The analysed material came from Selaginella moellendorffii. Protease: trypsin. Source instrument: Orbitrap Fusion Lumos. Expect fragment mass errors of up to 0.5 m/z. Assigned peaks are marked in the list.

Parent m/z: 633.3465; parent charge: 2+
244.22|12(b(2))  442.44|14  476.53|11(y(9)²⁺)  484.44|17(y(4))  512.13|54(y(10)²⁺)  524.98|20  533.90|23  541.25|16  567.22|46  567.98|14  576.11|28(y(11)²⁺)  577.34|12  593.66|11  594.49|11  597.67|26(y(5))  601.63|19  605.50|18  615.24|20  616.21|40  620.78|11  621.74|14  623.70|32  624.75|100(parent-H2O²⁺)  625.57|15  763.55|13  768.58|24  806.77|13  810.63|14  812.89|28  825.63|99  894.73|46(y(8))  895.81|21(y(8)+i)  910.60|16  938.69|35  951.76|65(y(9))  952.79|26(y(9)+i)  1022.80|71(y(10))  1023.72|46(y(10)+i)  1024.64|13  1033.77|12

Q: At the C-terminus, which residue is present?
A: Lysine (K)

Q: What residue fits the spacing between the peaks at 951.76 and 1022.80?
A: Gap 71.04: alanine (A), residue mass 71.04.

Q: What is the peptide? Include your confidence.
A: DQAGPSLLSHLK (confidence 0.99)